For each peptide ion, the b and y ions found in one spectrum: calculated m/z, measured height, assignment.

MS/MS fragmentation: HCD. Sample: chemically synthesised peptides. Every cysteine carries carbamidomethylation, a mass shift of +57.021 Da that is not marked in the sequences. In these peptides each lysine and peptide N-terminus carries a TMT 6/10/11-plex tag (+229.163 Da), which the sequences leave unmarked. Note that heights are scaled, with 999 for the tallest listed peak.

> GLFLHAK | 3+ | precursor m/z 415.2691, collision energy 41
287.192(320) b1;
292.690(130) y3^2+;
376.276(400) y1;
400.276(999) b2;
447.313(779) y2;
547.344(749) b3;
584.372(100) y3;
660.428(130) b4

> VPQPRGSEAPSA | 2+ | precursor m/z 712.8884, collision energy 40
177.087(90) y2;
274.140(410) y3;
329.239(999) b1;
345.177(40) y4;
426.291(30) b2;
432.766(10) b6^2+;
476.282(10) b7^2+;
540.804(210) b8^2+;
554.350(320) b3;
576.322(60) b9^2+;
624.849(20) b10^2+;
651.403(10) b4;
668.365(10) b11^2+;
871.427(130) y9;
999.485(20) y10;
1080.600(90) b8;
1096.538(899) y11;
1151.637(20) b9

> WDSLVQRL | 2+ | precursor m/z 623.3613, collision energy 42
132.102(50) y1;
288.203(110) y2;
416.250(260) b1;
515.330(110) y4;
531.276(679) b2;
557.814(100) b7^2+;
618.308(809) b3;
628.414(40) y5;
715.446(829) y6;
731.393(999) b4;
830.461(599) b5;
958.520(150) b6

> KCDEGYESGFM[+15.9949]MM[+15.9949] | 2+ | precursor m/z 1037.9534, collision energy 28
166.053(170) y1;
297.094(220) y2;
444.129(370) y3;
587.428(150) b1;
591.198(70) y4;
606.310(80) b6^2+;
648.219(100) y5;
670.831(270) b7^2+;
714.347(170) b8^2+;
735.251(180) y6;
742.858(340) b9^2+;
747.459(30) b2;
816.392(999) b10^2+;
862.486(440) b3;
864.294(30) y7;
889.910(579) b11^2+;
955.430(789) b12^2+;
991.528(160) b4;
1048.550(60) b5;
1211.613(170) b6;
1213.421(40) y10;
1340.656(250) b7;
1427.688(90) b8;
1484.709(60) b9;
1631.778(130) b10

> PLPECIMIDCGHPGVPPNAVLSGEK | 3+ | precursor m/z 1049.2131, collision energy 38
376.276(749) y1;
440.307(619) b2;
562.340(360) y3;
620.859(999) y10^2+;
649.372(549) y4;
666.402(70) b4;
762.456(420) y5;
826.433(260) b5;
826.893(330) b12^2+;
861.524(130) y6;
903.931(250) b14^2+;
932.561(210) y7;
953.465(180) b15^2+;
1046.604(100) y8;
1070.558(350) b7;
1143.657(260) y9;
1183.642(160) b8;
1240.710(779) y10;
1298.669(220) b9;
1493.853(120) y13;
1515.721(150) b11

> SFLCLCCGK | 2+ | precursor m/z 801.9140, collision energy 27
317.202(859) b1;
376.276(390) y1;
433.297(460) y2;
464.271(689) b2;
577.355(999) b3;
593.328(559) y3;
737.385(659) b4;
753.359(939) y4;
850.469(539) b5;
866.443(639) y5;
1010.500(250) b6;
1026.473(899) y6;
1139.557(400) y7;
1286.626(350) y8

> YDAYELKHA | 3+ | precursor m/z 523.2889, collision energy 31
227.114(220) y2;
292.690(40) y3^2+;
349.232(50) y4^2+;
413.753(20) y5^2+;
495.285(10) y6^2+;
508.260(120) b2;
530.803(60) y7^2+;
579.298(190) b3;
584.372(120) y3;
588.317(10) y8^2+;
671.376(999) b7^2+;
697.456(50) y4;
742.361(160) b4;
826.498(30) y5;
871.404(250) b5;
984.488(50) b6;
989.562(10) y6

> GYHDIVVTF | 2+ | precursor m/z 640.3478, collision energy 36
166.086(30) y1;
267.134(50) y2;
351.674(999) b4^2+;
408.216(360) b5^2+;
450.255(30) b2;
457.750(90) b6^2+;
587.314(30) b3;
702.341(240) b4;
815.425(90) b5;
914.493(60) b6;
1013.562(10) b7

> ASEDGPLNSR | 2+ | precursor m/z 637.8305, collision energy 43
175.119(210) y1;
262.151(130) y2;
301.207(160) b1;
376.194(40) y3;
388.239(80) b2;
489.278(70) y4;
517.282(120) b3;
586.331(50) y5;
632.309(420) b4;
643.352(999) y6;
689.330(450) b5;
758.379(40) y7;
786.383(50) b6;
887.422(20) y8;
899.467(70) b7;
974.454(40) y9;
1013.510(30) b8